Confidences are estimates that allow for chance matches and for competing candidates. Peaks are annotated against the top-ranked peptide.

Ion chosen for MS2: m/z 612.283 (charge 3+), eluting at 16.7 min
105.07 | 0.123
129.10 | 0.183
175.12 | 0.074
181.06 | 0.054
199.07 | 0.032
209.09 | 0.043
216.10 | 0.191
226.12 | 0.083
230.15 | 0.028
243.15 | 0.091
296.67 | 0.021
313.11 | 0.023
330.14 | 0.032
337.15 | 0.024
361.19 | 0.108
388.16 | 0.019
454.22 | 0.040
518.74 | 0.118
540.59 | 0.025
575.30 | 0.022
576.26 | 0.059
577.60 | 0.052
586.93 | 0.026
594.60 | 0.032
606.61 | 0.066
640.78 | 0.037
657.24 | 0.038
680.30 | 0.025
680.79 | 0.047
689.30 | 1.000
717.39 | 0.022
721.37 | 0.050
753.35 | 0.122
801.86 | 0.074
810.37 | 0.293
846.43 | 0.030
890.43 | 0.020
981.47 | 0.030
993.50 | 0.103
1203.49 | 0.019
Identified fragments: 175.12 (y1 +R), 296.67 (y4 2+ +W[Trp->Kynurenin]AR), 721.37 (y5 +E), 361.19 (y5 2+), 454.22 (y7 2+ +AD), 518.74 (y8 2+ +E), 576.26 (y9 2+ +D), 640.78 (y10 2+ +E), 689.30 (y11 2+ +P), 753.35 (y12 2+ +K), 810.37 (y13 2+ +N), 540.59 (y13 3+), 216.10 (b2 +SQ), 330.14 (b3 +N), 575.30 (y4-NH3), 680.30 (y11-H2O 2+), 680.79 (y11-NH3 2+), 801.86 (y13-NH3 2+), 199.07 (b2-NH3), 313.11 (b3-NH3), 606.61 (precursor-NH3 3+), 243.15 (internal-NK), 657.24 (internal-PEDEAD)
Assignment: SQNKPEDEADEW[Trp->Kynurenin]ARR, probability 0.85; else none of these, probability 0.15
Elemental formula: C74H115N25O30
Backbone bonds with an ion: 10 of 14
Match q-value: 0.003
Precursor neutral mass: 1833.827 Da

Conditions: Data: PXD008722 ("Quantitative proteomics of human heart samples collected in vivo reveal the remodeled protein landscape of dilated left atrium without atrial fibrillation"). The sample comes from Homo sapiens. Recorded for this sample: material: right atrium biopsy; clinical group: mitral valve regurgitation; fraction: 7. For digestion, trypsin was used. The instrument was Q Exactive, and the fragmentation method was HCD.